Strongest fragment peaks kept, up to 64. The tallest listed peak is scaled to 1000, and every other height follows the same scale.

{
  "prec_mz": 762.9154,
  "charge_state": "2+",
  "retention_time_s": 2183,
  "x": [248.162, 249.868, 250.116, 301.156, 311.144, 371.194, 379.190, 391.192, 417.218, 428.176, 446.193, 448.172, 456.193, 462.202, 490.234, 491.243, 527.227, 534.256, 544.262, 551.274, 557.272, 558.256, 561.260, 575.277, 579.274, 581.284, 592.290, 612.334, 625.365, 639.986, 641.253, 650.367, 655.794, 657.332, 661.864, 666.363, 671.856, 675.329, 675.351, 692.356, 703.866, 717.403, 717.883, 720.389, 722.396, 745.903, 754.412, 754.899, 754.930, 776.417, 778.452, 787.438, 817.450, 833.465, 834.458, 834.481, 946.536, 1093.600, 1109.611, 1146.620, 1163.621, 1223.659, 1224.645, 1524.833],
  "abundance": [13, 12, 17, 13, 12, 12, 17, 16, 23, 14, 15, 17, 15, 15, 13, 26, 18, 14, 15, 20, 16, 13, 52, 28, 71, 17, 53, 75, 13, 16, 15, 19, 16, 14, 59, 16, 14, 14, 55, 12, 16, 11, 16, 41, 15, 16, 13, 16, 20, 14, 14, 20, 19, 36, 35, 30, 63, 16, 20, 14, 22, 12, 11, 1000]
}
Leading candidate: TTVNYILKTENTK
Conf.: very high
Elemental formula: C67H113N17O23
Matched intensity: 23%
Bond coverage: 10 of 12
Protein match: Transporter (SAMN05444388_102590, A0A1M5JLB0)
Organism: Flavobacterium johnsoniae
Observed mass: 1523.816 Da
Order not fixed by the main ion series: T12-K13
Peak labels:
248.16  y2+
391.19  int(NYI)
491.24  y4+
561.26  b5-H2O+
579.27  b5+
592.29  y5+
612.33  y10++
661.86  y11++
675.33  b6-NH3+
692.36  b6+
720.39  y6+
787.44  b7-H2O+
833.47  y7+
1109.61  y9+
1163.62  b10+
1223.66  y10+

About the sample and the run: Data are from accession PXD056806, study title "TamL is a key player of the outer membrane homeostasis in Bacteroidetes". The sample derives from Flavobacterium johnsoniae. The sample: medium: CYE medium. Proteolysis: trypsin. MS/MS acquired on timsTOF Pro.